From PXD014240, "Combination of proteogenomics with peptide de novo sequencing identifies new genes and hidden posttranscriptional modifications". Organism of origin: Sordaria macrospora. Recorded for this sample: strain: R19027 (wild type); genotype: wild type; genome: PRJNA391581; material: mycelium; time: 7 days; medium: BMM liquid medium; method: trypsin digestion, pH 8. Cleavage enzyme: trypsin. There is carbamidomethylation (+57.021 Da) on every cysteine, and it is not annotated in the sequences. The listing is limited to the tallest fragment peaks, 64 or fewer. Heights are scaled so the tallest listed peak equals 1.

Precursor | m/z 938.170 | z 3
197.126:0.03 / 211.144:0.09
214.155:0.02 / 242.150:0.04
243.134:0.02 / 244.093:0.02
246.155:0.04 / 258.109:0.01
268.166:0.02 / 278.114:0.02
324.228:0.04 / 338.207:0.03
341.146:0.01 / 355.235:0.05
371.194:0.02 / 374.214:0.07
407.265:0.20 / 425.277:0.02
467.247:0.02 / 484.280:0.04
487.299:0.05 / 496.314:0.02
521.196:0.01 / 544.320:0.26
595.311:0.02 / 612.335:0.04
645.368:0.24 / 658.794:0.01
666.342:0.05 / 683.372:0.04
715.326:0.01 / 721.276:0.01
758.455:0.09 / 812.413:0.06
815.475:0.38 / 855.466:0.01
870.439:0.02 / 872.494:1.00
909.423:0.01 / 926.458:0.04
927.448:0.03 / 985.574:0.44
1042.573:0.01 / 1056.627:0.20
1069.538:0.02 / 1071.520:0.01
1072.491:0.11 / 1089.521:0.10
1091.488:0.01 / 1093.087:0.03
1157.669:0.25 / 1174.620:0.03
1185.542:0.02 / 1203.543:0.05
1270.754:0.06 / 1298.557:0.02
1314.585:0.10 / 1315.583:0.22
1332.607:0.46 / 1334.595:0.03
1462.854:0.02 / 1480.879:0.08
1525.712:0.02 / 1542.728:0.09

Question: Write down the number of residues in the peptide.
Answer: 26 residues.

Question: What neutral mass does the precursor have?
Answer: 2811.488 Da, obtained as 3 × (m/z − 1.00728).

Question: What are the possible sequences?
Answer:
1. QLLEQAENYNEPLLTALGGLTGIQAR, confident

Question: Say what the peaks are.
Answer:
y2: 246.155
y3: 374.214
y4: 487.299
y5: 544.320
y6: 645.368
y7: 758.455
y8: 815.475
y9: 872.494
y10: 985.574
y11: 1056.627
y12: 1157.669
y13: 1270.754
y15: 1480.879
b2: 242.150
b3: 355.235
b4: 484.280
b5: 612.335
b6: 683.372
b7: 812.413
b8: 926.458
b9: 1089.521
b11: 1332.607
b13: 1542.728
y9-NH3: 855.466
b3-NH3: 338.207
b4-NH3: 467.247
b5-NH3: 595.311
b6-NH3: 666.342
b8-NH3: 909.423
b9-H2O: 1071.520
b9-NH3: 1072.491
b10-H2O: 1185.542
b11-H2O: 1314.585
b11-NH3: 1315.583
b13-NH3: 1525.712
a2: 214.155
internal-PL: 211.144
internal-LE: 243.134
internal-EN: 244.093
internal-EQ: 258.109
internal-NY: 278.114
internal-PLL: 324.228
internal-NEP: 341.146
internal-LEQ: 371.194
internal-PLLT: 425.277
internal-PLLTA: 496.314
internal-ENYN: 521.196